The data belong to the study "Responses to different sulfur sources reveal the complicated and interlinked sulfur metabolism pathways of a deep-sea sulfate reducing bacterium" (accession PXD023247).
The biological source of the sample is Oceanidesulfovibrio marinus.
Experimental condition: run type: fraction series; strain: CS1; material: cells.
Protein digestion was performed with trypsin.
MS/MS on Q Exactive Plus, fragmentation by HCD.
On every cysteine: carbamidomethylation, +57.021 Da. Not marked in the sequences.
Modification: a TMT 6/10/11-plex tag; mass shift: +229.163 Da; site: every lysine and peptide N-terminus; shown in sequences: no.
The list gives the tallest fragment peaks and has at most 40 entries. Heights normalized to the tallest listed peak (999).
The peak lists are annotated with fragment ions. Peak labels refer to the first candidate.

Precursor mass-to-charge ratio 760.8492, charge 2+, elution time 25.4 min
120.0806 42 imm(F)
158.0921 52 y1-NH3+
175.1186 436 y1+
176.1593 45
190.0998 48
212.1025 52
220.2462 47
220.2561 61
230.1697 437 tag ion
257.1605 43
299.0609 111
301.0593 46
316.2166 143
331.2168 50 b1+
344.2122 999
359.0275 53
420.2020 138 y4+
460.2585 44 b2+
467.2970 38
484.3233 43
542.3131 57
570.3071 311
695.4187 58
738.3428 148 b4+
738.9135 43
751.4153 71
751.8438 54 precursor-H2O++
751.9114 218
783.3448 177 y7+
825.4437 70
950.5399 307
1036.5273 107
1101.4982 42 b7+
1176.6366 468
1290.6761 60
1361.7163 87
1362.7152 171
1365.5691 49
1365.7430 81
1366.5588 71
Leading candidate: TEYDSFEGGMR, confident, 99%
Modifications: only the fixed ones; Calculated monoisotopic mass: 1519.6816 Da; Error: +1.5 ppm; Intensity explained: 29%; Bond coverage: 5 of 10; Protein's organism: Oceanidesulfovibrio marinus; Neutral mass: 1519.684 Da; Stretches of unproven order: Y3-D4, S5-E7, G8-M10
Probably co-isolated: NPEPASPNPLVR [z=2] - y4+ at 484.3233 | b3+ at 570.3071 | y6+ at 695.4187 | y9+ at 950.5399 | b8+ at 1036.5273 | y11+ at 1176.6366